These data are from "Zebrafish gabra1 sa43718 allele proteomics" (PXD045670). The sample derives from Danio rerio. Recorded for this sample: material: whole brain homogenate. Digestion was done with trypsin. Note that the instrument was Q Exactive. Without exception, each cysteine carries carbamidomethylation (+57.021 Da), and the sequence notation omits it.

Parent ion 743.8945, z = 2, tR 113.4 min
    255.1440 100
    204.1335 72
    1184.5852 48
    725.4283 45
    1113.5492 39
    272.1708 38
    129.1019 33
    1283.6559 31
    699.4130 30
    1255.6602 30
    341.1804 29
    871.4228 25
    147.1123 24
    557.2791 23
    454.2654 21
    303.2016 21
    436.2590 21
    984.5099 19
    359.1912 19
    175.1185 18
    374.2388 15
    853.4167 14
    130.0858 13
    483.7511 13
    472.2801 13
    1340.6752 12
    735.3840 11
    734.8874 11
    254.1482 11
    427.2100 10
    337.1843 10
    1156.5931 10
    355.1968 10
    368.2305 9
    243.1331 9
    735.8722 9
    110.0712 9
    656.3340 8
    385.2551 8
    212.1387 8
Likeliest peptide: RIGEAEAGSIEAVGK
Confidence: almost certain, 99%
Modifications: none
Molecular formula: C62H107N19O23
Calculated mass: 1485.7787 Da
Precursor mass error: -2.9 ppm
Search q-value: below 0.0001
Source protein: Flotillin-2a (flot2a, Q98TZ8)
Protein's organism: Danio rerio
Neutral mass: 1485.774 Da
Order taken from the database: R1-E6, A7-S9
Fragment annotation:
129.1019	y(1)-H2O
130.0858	y(1)-NH3
147.1123	y(1)
204.1335	y(2)
243.1331	int IE
303.2016	y(3)
374.2388	y(4)
427.2100	b(9)-H2O²⁺
483.7511	b(10)-H2O²⁺
557.2791	b(11)²⁺
656.3340	b(6)
734.8874	precursor-H2O²⁺
735.3840	precursor-NH3²⁺
853.4167	b(9)-H2O
871.4228	b(9)
984.5099	b(10)
1113.5492	b(11)
1156.5931	a(12)
1184.5852	b(12)
1255.6602	a(13)
1283.6559	b(13)
1340.6752	b(14)